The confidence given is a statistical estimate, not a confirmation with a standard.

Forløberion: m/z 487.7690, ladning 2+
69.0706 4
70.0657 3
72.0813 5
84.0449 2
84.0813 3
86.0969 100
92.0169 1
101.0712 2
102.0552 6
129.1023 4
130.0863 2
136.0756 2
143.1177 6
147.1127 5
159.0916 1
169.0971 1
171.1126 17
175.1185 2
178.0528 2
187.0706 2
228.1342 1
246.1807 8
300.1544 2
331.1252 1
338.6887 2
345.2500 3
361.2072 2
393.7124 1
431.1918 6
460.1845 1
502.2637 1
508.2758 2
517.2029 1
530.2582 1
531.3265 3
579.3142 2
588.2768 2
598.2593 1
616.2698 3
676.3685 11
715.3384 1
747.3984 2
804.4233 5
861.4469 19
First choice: IGGSEWVVK
Estimated confidence: confident
Precursor mass error: +0.2 ppm | Bond coverage: 7 of 8 | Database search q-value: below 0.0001 | Protein match: Succinate--CoA ligase [ADP-forming] subunit beta (sucC, P53593) | Organism: Pseudomonas aeruginosa | Observed mass: 973.523 Da | Order taken from the database: S4-E5
Explained peaks: y1 147.11; y2 246.18; y3 345.25; y4 531.33; y6 747.40; y7 804.42; y8 861.45; b2 171.11; b3 228.13; y1-H2O 129.10; y1-NH3 130.09; y7-H2O^2 393.71; a2 143.12; internal-GGSE 331.13; internal-GSEW 460.18; Imm-V 72.08; Imm-E-H2O 84.04; Imm-K-NH3 84.08; Imm-L/I 86.10; Imm-E 102.06; Imm-W 159.09

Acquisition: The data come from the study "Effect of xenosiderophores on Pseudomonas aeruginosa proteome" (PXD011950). This sample is of Pseudomonas aeruginosa PAO1 origin. Cells lysed by sonication; protein precipitated with ammonium acetate in methanol, reduced, alkylated and digested with trypsin; nanoLC-MS/MS on an EASY-nLC 1000 with a Q Exactive Plus, label-free shotgun proteomics. Sample details: strain: PAO1; material: cell lysate; medium: iron-starvation medium. The proteins were cleaved with trypsin.